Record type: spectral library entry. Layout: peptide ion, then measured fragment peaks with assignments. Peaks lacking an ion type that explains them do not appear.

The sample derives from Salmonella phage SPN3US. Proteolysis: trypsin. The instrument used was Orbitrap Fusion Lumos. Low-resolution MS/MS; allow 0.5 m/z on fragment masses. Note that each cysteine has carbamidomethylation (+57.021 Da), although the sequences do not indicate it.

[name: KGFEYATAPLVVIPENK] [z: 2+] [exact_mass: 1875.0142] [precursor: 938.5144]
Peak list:
129.12[10] = y1-H2O
136.12[4] = imm Y
147.11[4] = y1
243.09[3] = y2-H2O
244.20[7] = y2-NH3
261.18[24] = y2
316.22[3] = b3-NH3
333.24[3] = b3
372.28[4] = y3-H2O
390.22[5] = y3
444.18[3] = b4-H2O
462.27[4] = b4
469.25[7] = y4-H2O
470.20[11] = y4-NH3
487.30[100] = y4
488.30[5] = y4 13C
597.38[4] = a5
600.37[11] = y5
625.37[6] = b5
668.29[4] = a6
678.34[3] = b6-H2O
696.33[9] = b6
699.42[5] = y6
797.44[7] = b7
798.47[4] = y7
840.47[3] = a8
850.45[8] = b8-H2O
868.44[22] = b8
869.49[4] = b8 13C
929.55[5] = precursor-H2O(2+)
1008.63[7] = y9
1078.55[8] = b10
1177.62[10] = b11
1178.55[3] = b11 13C
1180.69[3] = y11
1276.65[9] = b12
1277.74[3] = b12 13C
1389.78[6] = b13
P(correct): 0.99

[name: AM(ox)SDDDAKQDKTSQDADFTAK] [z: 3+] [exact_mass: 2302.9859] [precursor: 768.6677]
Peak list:
129.19[26] = y1-H2O
147.13[12] = y1
218.33[9] = y2
219.22[21] = b2
319.21[8] = y3
421.21[7] = b4
466.42[16] = y4
652.40[13] = y6
667.18[8] = y18(3+)
727.99[10] = y13(2+)
750.48[100] = y7-NH3
751.41[36] = y7-NH3 13C
885.05[10] = y16(2+)
942.42[8] = y17(2+)
982.49[9] = y9
1043.46[18] = y19(2+)
1083.50[12] = y10
P(correct): 0.99

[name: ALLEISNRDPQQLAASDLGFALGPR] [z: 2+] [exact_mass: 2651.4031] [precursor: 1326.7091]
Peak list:
175.12[42] = y1
254.14[11] = y2-H2O
255.18[15] = y2-NH3
272.25[10] = y2
298.28[16] = b3
329.20[16] = y3
427.38[22] = b4
496.32[13] = y5-NH3
512.30[8] = a5
830.49[100] = y8
831.51[63] = y8 13C
897.59[11] = b8
1012.58[74] = b9
1013.64[55] = b9 13C
1113.73[24] = y21(2+)
1640.84[17] = y16
1641.83[12] = y16 13C
P(correct): 0.99